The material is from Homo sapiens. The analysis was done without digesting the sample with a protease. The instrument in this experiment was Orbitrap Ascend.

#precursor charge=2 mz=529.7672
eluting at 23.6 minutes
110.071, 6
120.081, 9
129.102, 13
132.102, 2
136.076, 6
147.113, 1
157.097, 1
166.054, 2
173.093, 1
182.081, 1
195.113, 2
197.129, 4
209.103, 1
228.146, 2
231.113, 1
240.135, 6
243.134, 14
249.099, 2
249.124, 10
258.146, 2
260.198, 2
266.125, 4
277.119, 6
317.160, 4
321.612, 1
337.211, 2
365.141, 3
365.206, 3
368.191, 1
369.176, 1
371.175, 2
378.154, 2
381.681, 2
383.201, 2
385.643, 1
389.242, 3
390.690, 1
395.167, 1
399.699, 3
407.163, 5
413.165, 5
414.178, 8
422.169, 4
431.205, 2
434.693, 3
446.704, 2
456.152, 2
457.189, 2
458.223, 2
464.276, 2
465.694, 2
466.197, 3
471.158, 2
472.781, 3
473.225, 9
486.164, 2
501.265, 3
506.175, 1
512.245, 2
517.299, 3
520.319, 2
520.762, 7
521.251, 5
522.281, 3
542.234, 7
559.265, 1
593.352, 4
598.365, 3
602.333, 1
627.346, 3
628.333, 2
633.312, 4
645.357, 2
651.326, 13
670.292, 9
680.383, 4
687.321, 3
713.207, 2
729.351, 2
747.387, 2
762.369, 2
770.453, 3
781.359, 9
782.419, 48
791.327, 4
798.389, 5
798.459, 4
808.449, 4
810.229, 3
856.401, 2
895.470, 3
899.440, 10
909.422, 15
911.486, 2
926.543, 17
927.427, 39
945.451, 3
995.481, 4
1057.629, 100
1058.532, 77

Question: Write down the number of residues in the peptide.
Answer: The peptide is 8 residues long.

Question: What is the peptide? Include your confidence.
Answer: FEHQQKEL (firm)

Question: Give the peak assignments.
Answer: 1058.532 is precursor, 782.419 is y6, 927.427 is b7, 909.422 is b7-H2O, 243.134 is y2-H2O, 899.440 is a7, 249.124 is a2, 120.081 is F immonium, 670.292 is b5, 781.359 is b6-NH3, 414.178 is b3, 520.762 is precursor-H2O²⁺, 542.234 is b4, 277.119 is b2, 110.071 is H immonium, 798.389 is b6, 521.251 is precursor-NH3²⁺, 627.346 is y5-H2O, 399.699 is b6²⁺, 522.281 is internal HQQK, 389.242 is y3, 517.299 is y4, 132.102 is y1, 628.333 is y5-NH3, 645.357 is y5, 383.201 is y6-NH3²⁺, 395.167 is internal EHQ, 390.690 is b6-H2O²⁺